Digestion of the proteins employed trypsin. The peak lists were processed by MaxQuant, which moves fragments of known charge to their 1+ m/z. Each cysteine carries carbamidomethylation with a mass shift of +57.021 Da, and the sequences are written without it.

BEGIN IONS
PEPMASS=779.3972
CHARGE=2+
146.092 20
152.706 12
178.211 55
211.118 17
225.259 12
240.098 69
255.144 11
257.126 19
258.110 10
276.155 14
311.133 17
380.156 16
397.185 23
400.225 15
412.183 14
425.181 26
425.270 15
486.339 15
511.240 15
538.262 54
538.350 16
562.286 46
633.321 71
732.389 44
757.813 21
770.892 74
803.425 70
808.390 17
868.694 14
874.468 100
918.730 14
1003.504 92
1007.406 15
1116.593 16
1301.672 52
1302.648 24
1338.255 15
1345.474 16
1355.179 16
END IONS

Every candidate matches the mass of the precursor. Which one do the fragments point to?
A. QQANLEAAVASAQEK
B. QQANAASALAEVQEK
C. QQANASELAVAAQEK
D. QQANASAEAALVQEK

Choice A, QQANLEAAVASAQEK. Matched b and y ions per candidate: 10 for A, 4 for B, 4 for C and 4 for D.

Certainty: 99%
Peak identities: 240.10 = b2-NH3 | 257.13 = b2 | 258.11 = int(QE) | 276.16 = y2 | 311.13 = b3-NH3 | 425.18 = b4-NH3 | 538.26 = b5-NH3 | 562.29 = y5 | 633.32 = y6 | 732.39 = y7 | 770.89 = p-NH3++ | 803.43 = y8 | 808.39 = b8-H2O | 874.47 = y9 | 1003.50 = y10 | 1116.59 = y11 | 1301.67 = y13